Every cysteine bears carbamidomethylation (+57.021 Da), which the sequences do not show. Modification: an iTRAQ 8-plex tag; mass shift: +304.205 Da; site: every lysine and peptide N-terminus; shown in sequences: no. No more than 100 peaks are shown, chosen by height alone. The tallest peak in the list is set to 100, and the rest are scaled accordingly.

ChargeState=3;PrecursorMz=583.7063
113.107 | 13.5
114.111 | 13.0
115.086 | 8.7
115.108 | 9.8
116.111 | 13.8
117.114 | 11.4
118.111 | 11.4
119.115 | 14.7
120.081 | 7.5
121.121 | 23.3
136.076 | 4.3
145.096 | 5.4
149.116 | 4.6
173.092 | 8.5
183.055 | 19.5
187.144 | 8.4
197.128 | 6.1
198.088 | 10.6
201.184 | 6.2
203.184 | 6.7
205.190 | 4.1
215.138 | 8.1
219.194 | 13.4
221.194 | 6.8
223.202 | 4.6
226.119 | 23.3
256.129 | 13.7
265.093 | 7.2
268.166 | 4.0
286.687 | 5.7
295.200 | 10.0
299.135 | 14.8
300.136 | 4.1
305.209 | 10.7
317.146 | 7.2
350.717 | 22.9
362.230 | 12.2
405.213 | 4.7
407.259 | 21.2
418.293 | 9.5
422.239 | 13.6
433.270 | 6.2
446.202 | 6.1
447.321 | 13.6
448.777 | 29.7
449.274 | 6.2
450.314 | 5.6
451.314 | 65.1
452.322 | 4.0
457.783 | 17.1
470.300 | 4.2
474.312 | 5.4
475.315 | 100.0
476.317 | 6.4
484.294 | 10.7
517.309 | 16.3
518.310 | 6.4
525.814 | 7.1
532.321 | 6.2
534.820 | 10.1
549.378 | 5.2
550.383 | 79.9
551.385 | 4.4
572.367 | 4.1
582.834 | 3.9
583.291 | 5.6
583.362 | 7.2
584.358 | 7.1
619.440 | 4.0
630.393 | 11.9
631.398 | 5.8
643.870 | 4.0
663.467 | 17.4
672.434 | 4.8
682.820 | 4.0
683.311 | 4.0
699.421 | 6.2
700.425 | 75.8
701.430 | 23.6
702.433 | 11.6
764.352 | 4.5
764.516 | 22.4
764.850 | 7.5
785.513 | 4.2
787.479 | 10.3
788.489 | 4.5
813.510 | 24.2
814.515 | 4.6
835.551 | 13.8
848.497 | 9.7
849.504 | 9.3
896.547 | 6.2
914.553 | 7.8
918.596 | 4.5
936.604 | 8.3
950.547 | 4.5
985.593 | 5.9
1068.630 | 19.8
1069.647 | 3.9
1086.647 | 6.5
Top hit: GLPQLTATLVK
Reliability: confident, 99%
PTMs: only the fixed ones | Elemental formula: C66[13C]14H141N19[15N]2O21 | Calculated monoisotopic mass: 1748.1021 Da | Error: -2.9 ppm | Protein match: Uncharacterized protein (PHATRDRAFT_44908, B7FW30) | Location: 745-755 | Precursor neutral mass: 1748.097 Da | Order not fixed by the main ion series: none
Matched peaks:
ion	m/z
tag reporter	113.11
tag reporter	114.11
tag reporter	115.11
tag reporter	116.11
tag reporter	117.11
tag reporter	118.11
tag reporter	119.12
tag reporter	121.12
int TA-CO	145.10
int TA	173.09
int LT-CO	187.14
int LT-H2O	197.13
int LT	215.14
int PQ	226.12
tag ion	305.21
b1	362.23
a2	447.32
y1	451.31
b2	475.32
b2 isotope	476.32
y2	550.38
y2 isotope	551.39
b3	572.37
y3	663.47
a4	672.43
b4	700.43
b4 isotope	701.43
b4 2nd isotope	702.43
y4	764.52
a5	785.51
b5	813.51
b5 isotope	814.52
y5	835.55
b6-H2O	896.55
b6	914.55
y6	936.60
b7	985.59
b8-H2O	1068.63
b8	1086.65

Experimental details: Taxonomy: Phaeodactylum tricornutum. Experimental condition: material: cells. Proteins were subjected to digestion with trypsin. Measurements were performed with LTQ Orbitrap Velos as the instrument.